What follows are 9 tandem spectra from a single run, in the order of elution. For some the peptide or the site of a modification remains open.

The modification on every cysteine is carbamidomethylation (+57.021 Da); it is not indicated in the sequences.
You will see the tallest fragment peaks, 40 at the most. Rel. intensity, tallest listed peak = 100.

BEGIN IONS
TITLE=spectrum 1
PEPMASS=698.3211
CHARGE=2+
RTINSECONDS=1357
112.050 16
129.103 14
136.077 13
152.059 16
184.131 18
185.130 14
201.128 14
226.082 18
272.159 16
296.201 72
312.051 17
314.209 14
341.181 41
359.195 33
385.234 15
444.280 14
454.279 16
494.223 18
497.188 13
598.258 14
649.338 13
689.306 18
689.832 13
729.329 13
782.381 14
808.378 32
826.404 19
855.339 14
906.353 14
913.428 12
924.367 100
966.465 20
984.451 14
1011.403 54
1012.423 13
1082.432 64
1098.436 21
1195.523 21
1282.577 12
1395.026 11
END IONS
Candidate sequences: {"ISLASPAETS(+79.97)PDK": "85%", "ISLASPAET(+79.97)SPDK": "15%"}
Modified residues: phosphorylation on S10; Elemental formula: C56H95N14O25P; Monoisotopic mass: 1394.6330 Da; Explained intensity: 64%; Backbone bonds with an ion: 6 of 12; Protein: Actin-related protein 9 (ARP9, Q9LSW2)
Labelled peaks (top candidate): 924.37 -> y8, 296.20 -> b3-18, 1082.43 -> y10, 1011.40 -> y9, 341.18 -> y3-18, 359.20 -> y3, 1195.52 -> y11, 826.40 -> y8-98, 689.31 -> prec-18^2, 272.16 -> int SLA, 906.35 -> y8-18, 129.10 -> y1-18, 185.13 -> int LA, 314.21 -> b3, 598.26 -> y11^2, 984.45 -> y10-98, 649.34 -> prec-98^2, 729.33 -> y7-98, 1282.58 -> y12, 913.43 -> y9-98

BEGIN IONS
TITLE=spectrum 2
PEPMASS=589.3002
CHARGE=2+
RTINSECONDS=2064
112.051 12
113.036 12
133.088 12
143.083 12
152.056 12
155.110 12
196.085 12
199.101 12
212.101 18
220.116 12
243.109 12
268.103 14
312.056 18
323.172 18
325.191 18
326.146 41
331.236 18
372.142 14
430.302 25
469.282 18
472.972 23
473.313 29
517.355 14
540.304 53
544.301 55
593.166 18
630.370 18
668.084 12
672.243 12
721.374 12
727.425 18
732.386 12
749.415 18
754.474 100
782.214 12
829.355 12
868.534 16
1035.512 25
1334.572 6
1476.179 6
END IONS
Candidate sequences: {"AAS(+79.97)NPNLVALK": "50%", "AAS(+79.97)NPNIVALK": "50%"}
Labelled peaks (top candidate): 754.47 -> y7, 540.30 -> prec-98^2, 326.15 -> b4-98, 430.30 -> y4, 1035.51 -> y9, 212.10 -> b3-98, 331.24 -> y3, 469.28 -> y9-98^2, 868.53 -> y8, 143.08 -> b2, 829.36 -> b8-18

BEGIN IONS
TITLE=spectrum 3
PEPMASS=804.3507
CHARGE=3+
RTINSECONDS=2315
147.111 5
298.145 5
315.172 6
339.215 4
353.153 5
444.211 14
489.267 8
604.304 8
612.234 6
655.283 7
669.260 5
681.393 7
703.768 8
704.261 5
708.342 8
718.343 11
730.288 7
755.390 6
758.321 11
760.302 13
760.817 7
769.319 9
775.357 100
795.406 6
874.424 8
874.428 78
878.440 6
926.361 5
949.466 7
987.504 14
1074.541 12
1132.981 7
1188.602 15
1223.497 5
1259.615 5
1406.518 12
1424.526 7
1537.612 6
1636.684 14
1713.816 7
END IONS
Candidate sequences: {"NSLESGNGS(+79.97)PEANSLVGNDENVK": "90%", "NSLES(+79.97)GNGSPEANSLVGNDENVK": "10%"}
Modified residues: phosphorylation on S9; Elemental formula: C93H152N29O44P; Monoisotopic mass: 2410.0286 Da; Explained intensity: 69%; Backbone bonds with an ion: 12 of 22
Labelled peaks (top candidate): 775.36 -> y7, 874.43 -> y8, 1188.60 -> y11, 987.50 -> y9, 1636.68 -> b16, 444.21 -> b4, 1406.52 -> b14-18, 1074.54 -> y10, 718.34 -> y6, 758.32 -> y7-17, 604.30 -> y5, 489.27 -> y4, 1424.53 -> b14, 315.17 -> b3, 1537.61 -> b15, 298.15 -> b3-17, 147.11 -> y1, 1259.62 -> y12

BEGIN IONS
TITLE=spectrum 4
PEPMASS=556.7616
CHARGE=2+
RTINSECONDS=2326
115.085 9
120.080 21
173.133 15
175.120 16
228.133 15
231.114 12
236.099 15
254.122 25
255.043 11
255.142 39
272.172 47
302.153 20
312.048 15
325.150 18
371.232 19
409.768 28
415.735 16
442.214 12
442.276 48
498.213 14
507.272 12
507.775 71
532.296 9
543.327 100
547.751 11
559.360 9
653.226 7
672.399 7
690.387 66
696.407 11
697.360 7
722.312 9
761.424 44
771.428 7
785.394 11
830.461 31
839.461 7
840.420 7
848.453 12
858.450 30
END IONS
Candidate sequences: {"S(+79.97)PSAFTAVPR": "85%", "SPS(+79.97)AFTAVPR": "10%"}
Modified residues: phosphorylation on S1; Elemental formula: C46H74N13O17P; Monoisotopic mass: 1111.5063 Da; Explained intensity: 63%; Backbone bonds with an ion: 7 of 9
Labelled peaks (top candidate): 543.33 -> y5, 507.78 -> prec-98^2, 690.39 -> y6, 442.28 -> y4, 272.17 -> y2, 761.42 -> y7, 255.14 -> y2-17, 830.46 -> y8-18, 120.08 -> Imm-F, 325.15 -> b4-98, 175.12 -> y1, 415.74 -> y8-18^2, 848.45 -> y8, 547.75 -> prec-18^2, 653.23 -> b6-18, 840.42 -> b9-98

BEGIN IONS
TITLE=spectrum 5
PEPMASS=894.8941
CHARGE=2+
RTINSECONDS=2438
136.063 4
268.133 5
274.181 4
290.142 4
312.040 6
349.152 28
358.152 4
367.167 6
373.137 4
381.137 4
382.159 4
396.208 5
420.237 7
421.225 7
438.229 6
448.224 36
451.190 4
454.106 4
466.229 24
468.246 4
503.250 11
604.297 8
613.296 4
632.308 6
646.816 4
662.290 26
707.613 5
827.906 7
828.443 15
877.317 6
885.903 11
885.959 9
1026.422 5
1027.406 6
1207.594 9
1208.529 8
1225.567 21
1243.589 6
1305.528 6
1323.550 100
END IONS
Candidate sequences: {"(-17.03)-QPASVPGSSS(+79.97)PVENVDR": "55%", "(-17.03)-QPASVPGSS(+79.97)SPVENVDR": "20%", "(-17.03)-QPASVPGS(+79.97)SSPVENVDR": "15%"}
Labelled peaks (top candidate): 1323.55 -> y12, 448.22 -> b5-18, 349.15 -> b4-18, 662.29 -> y12^2, 466.23 -> b5, 1225.57 -> y12-98, 885.90 -> prec-18^2, 503.25 -> y4, 367.17 -> b4, 632.31 -> y5, 1305.53 -> y12-18, 613.30 -> y12-98^2, 290.14 -> y2

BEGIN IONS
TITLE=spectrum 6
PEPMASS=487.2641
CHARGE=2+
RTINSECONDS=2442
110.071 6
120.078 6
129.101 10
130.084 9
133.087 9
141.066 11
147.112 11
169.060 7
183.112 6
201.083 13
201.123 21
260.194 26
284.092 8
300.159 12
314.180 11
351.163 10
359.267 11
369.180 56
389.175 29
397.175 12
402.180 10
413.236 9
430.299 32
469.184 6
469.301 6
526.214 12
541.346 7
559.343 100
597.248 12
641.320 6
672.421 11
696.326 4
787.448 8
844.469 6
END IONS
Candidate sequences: {"EGDIEAVLK": "99%"}
Modified residues: none; Elemental formula: C42H72N10O16; Monoisotopic mass: 972.5128 Da; Explained intensity: 57%; Backbone bonds with an ion: 8 of 8; Protein: Protein THYLAKOID FORMATION 1, chloroplastic (THF1, Q9SKT0)
Labelled peaks: 559.34 -> y5, 430.30 -> y4, 260.19 -> y2, 201.08 -> int EA, 397.18 -> b4-18, 526.21 -> b5-18, 597.25 -> b6-18, 672.42 -> y6, 147.11 -> y1, 359.27 -> y3, 129.10 -> y1-18, 130.08 -> y1-17, 413.24 -> int IEAV, 787.45 -> y7, 169.06 -> b2-18, 844.47 -> y8, 696.33 -> b7-18

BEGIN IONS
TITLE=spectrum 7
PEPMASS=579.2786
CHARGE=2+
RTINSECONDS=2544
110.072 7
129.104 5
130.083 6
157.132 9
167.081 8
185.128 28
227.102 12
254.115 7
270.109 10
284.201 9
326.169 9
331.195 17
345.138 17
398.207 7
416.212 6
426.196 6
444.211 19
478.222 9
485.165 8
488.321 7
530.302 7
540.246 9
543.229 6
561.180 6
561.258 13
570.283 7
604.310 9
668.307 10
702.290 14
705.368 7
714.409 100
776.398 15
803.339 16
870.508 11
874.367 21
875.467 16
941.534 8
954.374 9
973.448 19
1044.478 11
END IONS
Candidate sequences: {"LAVATGFS(+79.97)PSK": "90%"}
Modified residues: phosphorylation on S8; Elemental formula: C49H81N12O18P; Monoisotopic mass: 1156.5529 Da; Explained intensity: 42%; Backbone bonds with an ion: 6 of 10
Labelled peaks: 185.13 -> b2, 874.37 -> y8, 973.45 -> y9, 331.20 -> y3, 803.34 -> y7, 875.47 -> y9-98, 776.40 -> y8-98, 702.29 -> y6, 1044.48 -> y10, 157.13 -> a2, 284.20 -> b3, 478.22 -> y9-18^2, 604.31 -> y6-98, 705.37 -> y7-98, 530.30 -> prec-98^2, 570.28 -> prec-18^2, 129.10 -> y1-18

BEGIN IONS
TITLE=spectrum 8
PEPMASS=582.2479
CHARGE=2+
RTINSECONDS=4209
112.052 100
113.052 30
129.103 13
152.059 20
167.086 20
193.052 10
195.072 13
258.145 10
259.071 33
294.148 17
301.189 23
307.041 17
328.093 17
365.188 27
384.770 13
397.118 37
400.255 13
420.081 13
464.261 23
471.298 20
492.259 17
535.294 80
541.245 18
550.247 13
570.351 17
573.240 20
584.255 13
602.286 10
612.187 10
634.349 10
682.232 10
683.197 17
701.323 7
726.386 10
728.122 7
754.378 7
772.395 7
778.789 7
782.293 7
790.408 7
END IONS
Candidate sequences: {"QM(+15.99)S(+79.97)SVAVAM(+15.99)K": "50%", "QM(+15.99)SS(+79.97)VAVAM(+15.99)K": "50%"}
Labelled peaks (top candidate): 535.29 -> y5, 259.07 -> b2-17, 365.19 -> y3, 301.19 -> y3-64, 464.26 -> y4, 471.30 -> y5-64, 573.24 -> prec-18^2, 294.15 -> y2, 683.20 -> b6-17, 550.25 -> prec-64^2, 129.10 -> y1-18, 400.26 -> y4-64, 258.15 -> int SVA, 612.19 -> b5-17, 634.35 -> y6, 682.23 -> b6-18, 701.32 -> b7-98, 782.29 -> b7-17, 790.41 -> y8-98

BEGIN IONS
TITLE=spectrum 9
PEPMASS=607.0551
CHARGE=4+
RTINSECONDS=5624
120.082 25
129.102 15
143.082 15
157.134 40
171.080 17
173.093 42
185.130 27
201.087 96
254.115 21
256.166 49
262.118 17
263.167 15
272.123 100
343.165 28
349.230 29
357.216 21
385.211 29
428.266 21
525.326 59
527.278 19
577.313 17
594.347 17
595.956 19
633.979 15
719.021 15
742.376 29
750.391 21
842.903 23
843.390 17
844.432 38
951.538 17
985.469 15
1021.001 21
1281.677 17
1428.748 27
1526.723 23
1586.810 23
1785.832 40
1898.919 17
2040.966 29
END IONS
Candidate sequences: {"AEALAALTSAFNSSPSSKS(+79.97)PPRR": "40%", "AEALAALTSAFNSS(+79.97)PSSKSPPRR": "30%", "AEALAALTSAFNS(+79.97)SPSSKSPPRR": "20%"}
Labelled peaks (top candidate): 272.12 -> b3, 201.09 -> b2, 525.33 -> y4, 256.17 -> int ALA, 173.09 -> a2, 157.13 -> int AL-28, 1785.83 -> y16, 844.43 -> y16-98^2, 742.38 -> y21^3, 2040.97 -> y19, 385.21 -> b4, 185.13 -> int AL, 1428.75 -> y13-98, 120.08 -> Imm-F, 842.90 -> y15^2, 1526.72 -> y13, 1586.81 -> y15-98, 750.39 -> y14-98^2, 254.12 -> b3-18, 357.22 -> a4, 428.27 -> y3, 1021.00 -> y19^2, 527.28 -> b6, 595.96 -> y16^3, 262.12 -> int FN, 594.35 -> y5-98, 1281.68 -> y12-98, 1898.92 -> y17, 143.08 -> int AA, 263.17 -> y4^2, 985.47 -> y18^2

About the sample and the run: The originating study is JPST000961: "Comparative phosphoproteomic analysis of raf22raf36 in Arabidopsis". The analysed material came from Arabidopsis thaliana. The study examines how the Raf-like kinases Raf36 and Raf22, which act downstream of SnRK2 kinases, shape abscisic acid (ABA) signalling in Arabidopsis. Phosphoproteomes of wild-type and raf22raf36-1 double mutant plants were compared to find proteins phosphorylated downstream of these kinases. The protein sample was treated with trypsin for digestion. Analysis was carried out on TripleTOF 5600.